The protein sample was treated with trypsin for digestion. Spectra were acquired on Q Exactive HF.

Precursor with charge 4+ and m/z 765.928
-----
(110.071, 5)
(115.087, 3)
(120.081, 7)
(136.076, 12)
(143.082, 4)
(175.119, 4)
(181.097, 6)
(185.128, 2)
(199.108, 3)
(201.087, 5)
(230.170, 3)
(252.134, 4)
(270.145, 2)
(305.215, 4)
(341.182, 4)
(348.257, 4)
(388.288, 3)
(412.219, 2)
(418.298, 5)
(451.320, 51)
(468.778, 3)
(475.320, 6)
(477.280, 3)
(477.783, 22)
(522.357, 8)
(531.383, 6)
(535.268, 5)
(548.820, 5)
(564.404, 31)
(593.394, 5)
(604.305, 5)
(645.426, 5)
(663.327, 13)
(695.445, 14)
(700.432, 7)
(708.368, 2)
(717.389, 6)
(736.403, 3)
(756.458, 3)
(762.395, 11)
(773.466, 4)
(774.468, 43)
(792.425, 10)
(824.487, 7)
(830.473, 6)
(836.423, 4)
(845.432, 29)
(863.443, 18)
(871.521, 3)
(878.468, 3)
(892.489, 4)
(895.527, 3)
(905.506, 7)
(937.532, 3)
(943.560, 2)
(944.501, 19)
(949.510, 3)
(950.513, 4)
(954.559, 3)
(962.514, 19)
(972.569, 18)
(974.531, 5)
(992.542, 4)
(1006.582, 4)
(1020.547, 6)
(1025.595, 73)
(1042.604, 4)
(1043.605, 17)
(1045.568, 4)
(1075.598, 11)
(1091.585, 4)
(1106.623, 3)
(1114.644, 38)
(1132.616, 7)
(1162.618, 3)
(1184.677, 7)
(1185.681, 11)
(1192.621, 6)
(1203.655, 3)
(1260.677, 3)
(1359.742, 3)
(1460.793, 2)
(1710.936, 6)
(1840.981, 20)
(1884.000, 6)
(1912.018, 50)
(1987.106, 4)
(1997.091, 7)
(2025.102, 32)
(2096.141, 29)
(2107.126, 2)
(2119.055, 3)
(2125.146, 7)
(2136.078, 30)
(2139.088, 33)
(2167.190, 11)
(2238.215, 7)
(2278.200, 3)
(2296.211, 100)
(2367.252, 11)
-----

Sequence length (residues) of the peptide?
A total of 24 residues.

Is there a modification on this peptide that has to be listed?
Yes. Modification list: a TMTpro tag on the N-terminus and a TMTpro tag on K24.

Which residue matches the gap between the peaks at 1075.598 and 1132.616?
It works out to 57.018, which fits glycine (G) (residue mass 57.021).

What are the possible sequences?
1. (tmtpro)-DDQVTVIGAGVTLHEALAAAEMLK(tmtpro) (99%)

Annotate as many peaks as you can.
imm H: 110.07
tag ion: 305.22
y1: 451.32
b2: 535.27
y2: 564.40
b3: 663.33
y3: 695.45
b4: 762.40
y4: 824.49
b5-H2O: 845.43
b5: 863.44
y5: 895.53
b6-H2O: 944.50
b6: 962.51
b7: 1075.60
b8: 1132.62
b9: 1203.66
b10: 1260.68
b11: 1359.74
b12: 1460.79
b14: 1710.94